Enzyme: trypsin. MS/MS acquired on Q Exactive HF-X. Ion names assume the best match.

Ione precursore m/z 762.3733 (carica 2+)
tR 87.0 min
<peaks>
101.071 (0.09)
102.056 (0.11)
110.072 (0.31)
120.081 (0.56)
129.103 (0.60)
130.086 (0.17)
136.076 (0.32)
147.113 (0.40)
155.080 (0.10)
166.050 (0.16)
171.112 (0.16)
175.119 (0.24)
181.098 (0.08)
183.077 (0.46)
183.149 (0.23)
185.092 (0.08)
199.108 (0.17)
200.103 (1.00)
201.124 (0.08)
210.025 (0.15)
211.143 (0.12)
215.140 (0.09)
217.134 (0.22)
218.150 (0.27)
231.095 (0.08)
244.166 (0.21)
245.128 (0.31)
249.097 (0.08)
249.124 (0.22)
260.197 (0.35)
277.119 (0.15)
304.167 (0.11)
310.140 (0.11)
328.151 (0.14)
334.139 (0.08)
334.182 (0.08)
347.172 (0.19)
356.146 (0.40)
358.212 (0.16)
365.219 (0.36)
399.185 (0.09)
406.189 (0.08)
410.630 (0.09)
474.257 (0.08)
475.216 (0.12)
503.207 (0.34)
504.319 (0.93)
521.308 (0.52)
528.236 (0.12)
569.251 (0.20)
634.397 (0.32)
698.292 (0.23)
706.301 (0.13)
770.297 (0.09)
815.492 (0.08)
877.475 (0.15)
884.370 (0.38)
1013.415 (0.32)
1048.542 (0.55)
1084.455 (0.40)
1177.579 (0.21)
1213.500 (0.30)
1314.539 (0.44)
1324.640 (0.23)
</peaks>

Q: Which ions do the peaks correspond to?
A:
y(1)+ +K	147.113
y(2)+ +A	218.150
y(3)+ +F	365.219
y(5)+ +GV	521.308
y(6)+ +I	634.397
y(8)+ +NE	877.475
y(10)+ +GN	1048.542
y(11)+ +E	1177.579
b(2)+ +AQ	200.103
b(3)+ +F	347.172
y(1)-H2O+	129.103
y(1)-NH3+	130.086
y(2)-NH3+	201.124
b(2)-NH3+	183.077
int GVF	304.167
int FEG	334.139
immonium Q	101.071
immonium E	102.056
immonium F	120.081

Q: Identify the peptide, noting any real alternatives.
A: AQFEGNNEIGVFAK, probability 0.90